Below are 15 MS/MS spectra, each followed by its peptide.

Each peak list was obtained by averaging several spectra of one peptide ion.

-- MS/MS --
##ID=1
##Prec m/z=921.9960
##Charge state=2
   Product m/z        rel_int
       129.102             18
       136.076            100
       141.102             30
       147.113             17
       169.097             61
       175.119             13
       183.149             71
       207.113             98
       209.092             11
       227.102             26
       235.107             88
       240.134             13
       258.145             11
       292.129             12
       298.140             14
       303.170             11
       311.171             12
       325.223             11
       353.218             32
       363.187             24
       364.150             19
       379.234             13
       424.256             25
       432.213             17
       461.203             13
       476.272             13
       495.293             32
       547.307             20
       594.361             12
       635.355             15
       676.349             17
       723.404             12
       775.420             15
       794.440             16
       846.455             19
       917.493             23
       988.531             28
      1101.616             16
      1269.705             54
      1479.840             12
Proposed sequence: YAEPLPALAAAVEALSEK
Posterior probability: 99%
Could also be: none
Elemental formula: C84H135N19O27
Explained peaks:
y1-H2O 129.10
imm(Y) 136.08
internal PA-CO 141.10
y1 147.11
internal PA 169.10
a2 207.11
internal EP-H2O 209.09
internal EP 227.10
b2 235.11
y2-H2O 258.15
internal AEP 298.14
internal PALA 353.22
y3 363.19
b3 364.15
internal PLPA 379.23
internal PALAA 424.26
b4 461.20
y4 476.27
internal PALAAA 495.29
y5 547.31
y13²⁺ 635.36
y6 676.35
y7 775.42
y8 846.46
y9 917.49
y10 988.53
y11 1101.62
y13 1269.71
y15 1479.84

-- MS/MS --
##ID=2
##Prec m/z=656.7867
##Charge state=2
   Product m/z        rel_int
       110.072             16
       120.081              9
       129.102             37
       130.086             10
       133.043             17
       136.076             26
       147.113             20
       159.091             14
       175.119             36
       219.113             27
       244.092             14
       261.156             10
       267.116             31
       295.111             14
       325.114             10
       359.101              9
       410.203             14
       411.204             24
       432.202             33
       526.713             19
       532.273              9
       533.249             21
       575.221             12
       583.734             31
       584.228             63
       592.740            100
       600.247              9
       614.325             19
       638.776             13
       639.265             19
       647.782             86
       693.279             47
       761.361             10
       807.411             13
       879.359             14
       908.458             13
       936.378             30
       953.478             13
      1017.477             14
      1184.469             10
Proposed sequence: YMAN[+0.9840]AM[+15.9949]GPEGVR
Posterior probability: 90%
Could also be: none
Elemental formula: C54H85N15O19S2
Explained peaks:
imm(Y) 136.08
y1 175.12
a2 267.12
b2 295.11
y6 614.33
p-H2O²⁺ 647.78
y7 761.36

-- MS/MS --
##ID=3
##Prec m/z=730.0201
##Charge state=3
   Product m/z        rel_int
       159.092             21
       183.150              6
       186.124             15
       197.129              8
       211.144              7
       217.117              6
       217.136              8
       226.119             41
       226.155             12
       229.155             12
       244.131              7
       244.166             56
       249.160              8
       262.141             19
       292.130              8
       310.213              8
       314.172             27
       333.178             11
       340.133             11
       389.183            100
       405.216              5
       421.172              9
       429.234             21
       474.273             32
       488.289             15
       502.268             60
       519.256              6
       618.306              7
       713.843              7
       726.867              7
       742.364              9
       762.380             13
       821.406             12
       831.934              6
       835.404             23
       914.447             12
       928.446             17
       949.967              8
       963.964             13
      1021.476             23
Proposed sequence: YIVRDDTTRDTFWWADK
Posterior probability: 90%
Could also be: none
Elemental formula: C100H142N26O30
Explained peaks:
imm(W) 159.09
y2-H2O 244.13
a2 249.16
y2 262.14
y3 333.18
y4 519.26
b10²⁺ 618.31
y11²⁺ 713.84
b12²⁺ 742.36
b6 762.38
b13²⁺ 835.40
b14²⁺ 928.45
b15²⁺ 963.96
b16²⁺ 1021.48

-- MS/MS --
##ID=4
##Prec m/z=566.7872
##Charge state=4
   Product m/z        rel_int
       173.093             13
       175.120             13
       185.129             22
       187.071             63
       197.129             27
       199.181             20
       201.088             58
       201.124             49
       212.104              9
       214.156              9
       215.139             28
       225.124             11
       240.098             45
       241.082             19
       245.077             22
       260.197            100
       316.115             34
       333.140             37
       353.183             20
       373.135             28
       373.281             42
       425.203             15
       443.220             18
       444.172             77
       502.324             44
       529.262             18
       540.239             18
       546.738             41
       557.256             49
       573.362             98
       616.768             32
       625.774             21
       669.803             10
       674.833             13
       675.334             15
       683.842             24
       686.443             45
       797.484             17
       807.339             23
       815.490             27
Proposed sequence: ADEQILDIGDASAQELAEILK, carrying a sodium ion in place of a proton (+21.982 Da) at an undetermined site
Posterior probability: 99%
Could also be: none
Explained peaks:
internal AE-CO 173.09
internal LA 185.13
b2 187.07
internal AE 201.09
internal DE 245.08
y2 260.20
b3 316.12
internal DEQ 373.14
y3 373.28
internal ELAE 443.22
b4 444.17
y4 502.32
a5 529.26
b5 557.26
y5 573.36
y13-NH3²⁺ 675.33
y13²⁺ 683.84
y6 686.44
y7-H2O 797.48
y7 815.49

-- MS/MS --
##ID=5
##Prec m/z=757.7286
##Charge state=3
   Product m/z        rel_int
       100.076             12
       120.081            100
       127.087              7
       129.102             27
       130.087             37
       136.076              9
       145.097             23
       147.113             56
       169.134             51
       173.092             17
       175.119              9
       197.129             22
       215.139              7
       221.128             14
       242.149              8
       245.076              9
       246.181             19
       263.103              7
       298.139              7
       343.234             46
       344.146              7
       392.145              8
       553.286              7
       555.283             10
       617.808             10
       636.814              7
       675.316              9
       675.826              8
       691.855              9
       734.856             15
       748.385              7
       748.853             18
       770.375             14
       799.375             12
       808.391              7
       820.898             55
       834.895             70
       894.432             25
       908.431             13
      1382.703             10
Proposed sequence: ATFDEVILPIYAPAEFIPVK and a potassium ion in place of a proton (+37.956 Da), position not fixed by the fragments
Posterior probability: 90%
Could also be: none
Explained peaks:
imm(F) 120.08
y1-H2O 129.10
y1-NH3 130.09
imm(Y) 136.08
a2 145.10
y1 147.11
internal PV-CO 169.13
b2 173.09
internal PV 197.13
internal DE 245.08
y2 246.18
internal FD 263.10
y3 343.23
internal DEV 344.15
internal FDE 392.15
y12²⁺ 691.86
y13²⁺ 748.39
y6 770.38
y12 1382.70

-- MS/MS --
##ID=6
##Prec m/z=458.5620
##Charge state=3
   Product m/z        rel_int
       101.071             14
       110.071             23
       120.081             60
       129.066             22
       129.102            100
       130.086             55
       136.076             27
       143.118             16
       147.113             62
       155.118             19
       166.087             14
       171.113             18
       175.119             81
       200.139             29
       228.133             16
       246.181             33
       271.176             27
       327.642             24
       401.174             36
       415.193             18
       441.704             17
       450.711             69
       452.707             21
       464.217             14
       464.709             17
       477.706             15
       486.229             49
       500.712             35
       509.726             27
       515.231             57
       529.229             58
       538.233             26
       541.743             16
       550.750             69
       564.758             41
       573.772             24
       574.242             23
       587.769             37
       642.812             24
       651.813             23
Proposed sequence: AGVLESSFVAEVK + a potassium ion in place of a proton (+37.956 Da) (site open)
Posterior probability: 99%
Could also be: none
Explained peaks:
a2 101.07
imm(F) 120.08
b2 129.07
y1-H2O 129.10
y1-NH3 130.09
y1 147.11
a3 200.14
b3 228.13
y2 246.18
y8²⁺ 452.71
y10-H2O²⁺ 564.76
y10²⁺ 573.77
y12-H2O²⁺ 642.81
y12²⁺ 651.81

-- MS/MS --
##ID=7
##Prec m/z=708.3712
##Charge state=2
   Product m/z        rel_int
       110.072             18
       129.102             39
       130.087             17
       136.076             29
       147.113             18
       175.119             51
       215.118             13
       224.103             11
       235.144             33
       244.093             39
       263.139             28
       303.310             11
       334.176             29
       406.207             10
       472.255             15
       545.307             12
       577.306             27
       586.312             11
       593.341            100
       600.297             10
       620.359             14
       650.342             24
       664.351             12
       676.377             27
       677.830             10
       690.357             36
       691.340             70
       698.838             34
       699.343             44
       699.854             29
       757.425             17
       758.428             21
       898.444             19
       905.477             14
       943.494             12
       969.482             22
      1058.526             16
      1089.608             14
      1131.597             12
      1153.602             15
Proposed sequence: YVALAYDKGIM[+15.9949]R
Posterior probability: 99%
Could also be: none
Elemental formula: C64H102N16O18S
Explained peaks:
imm(Y) 136.08
y1 175.12
a2 235.14
b2 263.14
b3 334.18
y10-CH4SO²⁺ 545.31
y10²⁺ 577.31
y5 620.36
p-CH4SO²⁺ 676.38
p-NH3²⁺ 699.85
y7 898.44
y8-CH4SO 905.48
y8 969.48
y10-CH4SO 1089.61
y10 1153.60

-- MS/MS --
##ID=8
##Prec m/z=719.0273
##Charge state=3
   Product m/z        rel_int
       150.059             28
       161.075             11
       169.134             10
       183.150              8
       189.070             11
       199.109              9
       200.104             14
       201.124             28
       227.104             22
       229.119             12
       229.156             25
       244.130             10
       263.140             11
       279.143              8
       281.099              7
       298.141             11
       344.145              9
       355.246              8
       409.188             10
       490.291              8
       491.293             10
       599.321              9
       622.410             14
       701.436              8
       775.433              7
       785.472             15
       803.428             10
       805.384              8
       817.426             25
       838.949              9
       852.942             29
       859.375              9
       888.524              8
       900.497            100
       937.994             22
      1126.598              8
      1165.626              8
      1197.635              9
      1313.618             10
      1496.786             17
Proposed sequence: VVRVPAYDPEAVAEHAIGMM
Posterior probability: 99%
Could also be: none
Elemental formula: C95H151N25O28S2
Explained peaks:
y1 150.06
internal GM-CO 161.08
internal GM 189.07
internal PE-CO 199.11
internal PE 227.10
y2 281.10
internal PEA 298.14
b3 355.25
internal AEHA 409.19
b11²⁺ 599.32
b6 622.41
b7 785.47
b15²⁺ 817.43
b16²⁺ 852.94
y8 859.38
b8 900.50
b18²⁺ 937.99
b10 1126.60
b11 1197.64
b14 1496.79

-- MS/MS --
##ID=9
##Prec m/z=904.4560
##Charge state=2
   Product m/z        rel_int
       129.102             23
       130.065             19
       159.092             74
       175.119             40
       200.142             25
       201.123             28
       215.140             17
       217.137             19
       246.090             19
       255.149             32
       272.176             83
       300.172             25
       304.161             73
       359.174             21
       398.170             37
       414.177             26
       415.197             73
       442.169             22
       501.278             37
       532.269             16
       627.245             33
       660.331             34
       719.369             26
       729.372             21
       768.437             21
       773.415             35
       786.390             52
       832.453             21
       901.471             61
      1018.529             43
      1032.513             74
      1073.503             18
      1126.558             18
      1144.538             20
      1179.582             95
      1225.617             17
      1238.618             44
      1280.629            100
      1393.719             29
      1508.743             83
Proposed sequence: WLDLTFMQLQLDER
Posterior probability: 99%
Could also be: none
Elemental formula: C82H126N20O24S
Explained peaks:
imm(W) 159.09
y1 175.12
internal LT 215.14
a2 272.18
b2 300.17
y2 304.16
b3 415.20
y4 532.27
y5 660.33
y6 773.42
y7 901.47
y8 1032.51
y9 1179.58
y10 1280.63
y11 1393.72
y12 1508.74

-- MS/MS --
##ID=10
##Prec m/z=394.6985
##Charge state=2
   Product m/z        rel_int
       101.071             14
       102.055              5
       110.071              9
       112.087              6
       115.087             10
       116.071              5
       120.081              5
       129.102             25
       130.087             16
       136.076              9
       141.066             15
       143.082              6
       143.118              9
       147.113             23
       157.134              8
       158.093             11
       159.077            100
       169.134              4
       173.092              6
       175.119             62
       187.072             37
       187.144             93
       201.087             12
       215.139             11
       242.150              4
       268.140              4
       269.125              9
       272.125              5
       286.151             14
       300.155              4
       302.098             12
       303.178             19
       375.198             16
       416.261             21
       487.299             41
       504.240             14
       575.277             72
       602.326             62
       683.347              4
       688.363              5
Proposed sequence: DADALQR
Posterior probability: 99%
Could also be: none
Elemental formula: C31H53N11O13
Explained peaks:
imm(Q) 101.07
imm(R-NH3) 112.09
y1-NH3 158.09
a2 159.08
y1 175.12
b2 187.07
internal LQ 242.15
y2-NH3 286.15
internal DAL 300.16
b3 302.10
y2 303.18
y3 416.26
y4 487.30
y5 602.33

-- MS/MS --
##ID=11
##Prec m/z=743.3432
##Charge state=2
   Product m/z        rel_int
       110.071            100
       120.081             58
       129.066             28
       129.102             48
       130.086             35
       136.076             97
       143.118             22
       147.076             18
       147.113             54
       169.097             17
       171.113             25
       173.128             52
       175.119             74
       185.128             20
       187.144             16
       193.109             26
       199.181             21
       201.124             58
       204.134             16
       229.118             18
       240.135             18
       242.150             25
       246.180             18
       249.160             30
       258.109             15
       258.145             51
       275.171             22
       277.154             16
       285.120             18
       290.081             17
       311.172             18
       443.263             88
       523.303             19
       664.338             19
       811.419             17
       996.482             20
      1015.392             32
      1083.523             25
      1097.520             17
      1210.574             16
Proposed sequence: EC[+57.0215]LSGQFGFGVER
Posterior probability: 99%
Could also be: none
Elemental formula: C64H96N18O21S
Explained peaks:
imm(F) 120.08
y1 175.12
b2 290.08
y6 664.34
y7 811.42
y9 996.48
y10 1083.52

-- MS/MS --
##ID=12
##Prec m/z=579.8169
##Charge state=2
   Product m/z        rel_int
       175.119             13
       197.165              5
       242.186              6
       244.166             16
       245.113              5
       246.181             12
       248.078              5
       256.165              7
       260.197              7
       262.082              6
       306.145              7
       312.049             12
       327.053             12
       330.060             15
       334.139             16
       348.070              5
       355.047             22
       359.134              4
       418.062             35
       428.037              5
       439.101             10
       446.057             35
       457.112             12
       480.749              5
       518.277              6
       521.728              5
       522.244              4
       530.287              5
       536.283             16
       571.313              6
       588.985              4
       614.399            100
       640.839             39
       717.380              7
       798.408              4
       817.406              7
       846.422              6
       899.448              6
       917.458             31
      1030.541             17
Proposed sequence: VVHLHEAEPK
Posterior probability: 90%
Could also be: none
Elemental formula: C52H83N15O15
Explained peaks:
y2 244.17
y8²⁺ 480.75
y9²⁺ 530.29
p-NH3²⁺ 571.31
Probably mixed in: KLAEAQEELK (2+, m/z 579.82): b2 242.19, y2 260.20, y4 518.28, y6 717.38, y7 846.42, b8 899.45, y8 917.46, y9 1030.54

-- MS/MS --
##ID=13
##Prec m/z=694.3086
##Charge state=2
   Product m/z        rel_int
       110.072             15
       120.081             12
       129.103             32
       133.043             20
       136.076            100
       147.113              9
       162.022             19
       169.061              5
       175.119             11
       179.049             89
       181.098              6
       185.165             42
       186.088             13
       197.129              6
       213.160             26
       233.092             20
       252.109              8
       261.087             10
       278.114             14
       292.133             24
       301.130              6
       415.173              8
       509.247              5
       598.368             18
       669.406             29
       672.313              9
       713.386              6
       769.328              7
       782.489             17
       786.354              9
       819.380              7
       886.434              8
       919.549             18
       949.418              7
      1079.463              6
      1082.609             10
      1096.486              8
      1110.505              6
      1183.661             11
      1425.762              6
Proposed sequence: YNGTVNHYFLC[+57.0215]
Posterior probability: 99%
Could also be: none
Elemental formula: C63H86N16O18S
Explained peaks:
imm(H) 110.07
imm(F) 120.08
imm(C(cam)) 133.04
imm(Y) 136.08
y1 179.05
internal NH 252.11
b2-NH3 261.09
b2 278.11
y2 292.13
internal HY 301.13
internal NHY 415.17
b7-NH3 769.33
b7 786.35
b8 949.42
b9-NH3 1079.46
b9 1096.49
y9 1110.51

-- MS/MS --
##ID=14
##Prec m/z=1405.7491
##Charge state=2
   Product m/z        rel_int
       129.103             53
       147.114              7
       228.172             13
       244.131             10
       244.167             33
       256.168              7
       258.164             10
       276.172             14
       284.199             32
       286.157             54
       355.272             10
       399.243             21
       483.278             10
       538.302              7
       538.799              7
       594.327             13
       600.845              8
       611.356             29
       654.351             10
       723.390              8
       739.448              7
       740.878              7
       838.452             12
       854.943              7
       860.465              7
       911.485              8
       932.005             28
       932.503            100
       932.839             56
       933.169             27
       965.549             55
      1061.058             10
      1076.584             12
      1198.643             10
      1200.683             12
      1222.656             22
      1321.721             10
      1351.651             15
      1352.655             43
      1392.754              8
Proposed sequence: VWIFKGEILGGM[+15.9949]AAVEQPEKPAAQPK
Posterior probability: 90%
Could also be: none
Elemental formula: C129H204N32O36S
Explained peaks:
y1-H2O 129.10
y1 147.11
y2 244.17
a2 258.16
internal ILG 284.20
b2 286.16
b3 399.24
y6-NH3 594.33
y6 611.36
y14-H2O²⁺ 723.39
y7 739.45
b7 860.47
y9 965.55
y10-NH3 1076.58
b11 1200.68
y11 1222.66
y12 1321.72
y13 1392.75

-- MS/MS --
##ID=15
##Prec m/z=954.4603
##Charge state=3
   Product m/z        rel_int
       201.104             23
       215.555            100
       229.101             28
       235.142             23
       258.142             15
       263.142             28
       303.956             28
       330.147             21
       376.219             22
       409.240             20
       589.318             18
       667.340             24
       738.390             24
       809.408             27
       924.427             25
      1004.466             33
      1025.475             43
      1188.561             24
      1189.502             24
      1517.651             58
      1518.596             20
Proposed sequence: YVLAEGQNELQVPMTYTDAAGNTFTK
Posterior probability: 90%
Could also be: none
Elemental formula: C126H193N31O43S
Explained peaks:
internal PM-CO 201.10
internal PM 229.10
a2 235.14
b2 263.14
internal PMT 330.15
b3 376.22
y6 667.34
y7 738.39
y8 809.41
y9 924.43
b9 1004.47
y10 1025.48
y11 1188.56
y14 1517.65

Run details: Organism: Escherichia coli. Peptides were fragmented with HCD.